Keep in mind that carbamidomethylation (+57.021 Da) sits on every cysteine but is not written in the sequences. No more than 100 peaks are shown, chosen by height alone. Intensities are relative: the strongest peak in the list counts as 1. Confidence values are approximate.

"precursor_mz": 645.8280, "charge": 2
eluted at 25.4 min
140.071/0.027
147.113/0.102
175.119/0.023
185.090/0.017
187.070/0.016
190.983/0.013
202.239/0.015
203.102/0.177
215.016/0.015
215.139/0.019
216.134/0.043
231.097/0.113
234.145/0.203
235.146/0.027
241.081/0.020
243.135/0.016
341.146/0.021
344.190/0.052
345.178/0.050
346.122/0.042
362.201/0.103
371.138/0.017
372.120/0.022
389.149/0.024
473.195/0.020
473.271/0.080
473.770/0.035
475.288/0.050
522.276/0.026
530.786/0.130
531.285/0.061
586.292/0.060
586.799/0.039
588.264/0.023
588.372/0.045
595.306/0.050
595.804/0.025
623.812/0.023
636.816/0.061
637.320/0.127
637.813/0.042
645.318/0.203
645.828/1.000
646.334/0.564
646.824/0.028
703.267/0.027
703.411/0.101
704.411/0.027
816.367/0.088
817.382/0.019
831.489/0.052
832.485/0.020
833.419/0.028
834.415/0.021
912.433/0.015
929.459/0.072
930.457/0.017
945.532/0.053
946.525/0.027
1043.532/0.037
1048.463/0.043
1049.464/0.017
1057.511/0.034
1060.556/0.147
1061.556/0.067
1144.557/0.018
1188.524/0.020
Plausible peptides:
- TEDNKDLIQSK (very high)
Molecular formula: C53H91N15O22 | Error: -3.8 ppm | Intensity explained: 84% | Observed mass: 1289.641 Da | Specificity: one end was not made by the enzyme | Order taken from the database: none
Identified fragments:
147.113 y1+
234.145 y2+
362.201 y3+
475.288 y4+
588.372 y5+
703.411 y6+
831.489 y7+
945.532 y8+
473.271 y8++
1060.556 y9+
530.786 y9++
595.306 y10++
231.097 b2+
346.122 b3+
588.264 b5+
816.367 b7+
929.459 b8+
1057.511 b9+
1144.557 b10+
216.134 y2-H2O+
344.190 y3-H2O+
345.178 y3-NH3+
1043.532 y9-NH3+
522.276 y9-NH3++
586.292 y10-H2O++
912.433 b8-NH3+
203.102 a2+
636.816 precursor-H2O++
637.320 precursor-NH3++
645.828 precursor++
473.195 int. DNKD
235.146 y2+ isotope
473.770 y8++ isotope
531.285 y9++ isotope
586.799 y10-H2O++ isotope
595.804 y10++ isotope
646.334 precursor++ isotope
704.411 y6+ isotope
832.485 y7+ isotope
930.457 b8+ isotope
1061.556 y9+ isotope

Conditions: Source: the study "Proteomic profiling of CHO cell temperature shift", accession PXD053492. Sampled organism(s): Cricetulus griseus. Sample details: strain: CHO-K1 (monoclonal antibody producing); material: cells; medium: SFM-II; treatment: 37 °C (no shift). The protease here was trypsin. How were the spectra acquired? On Orbitrap Eclipse, using HCD.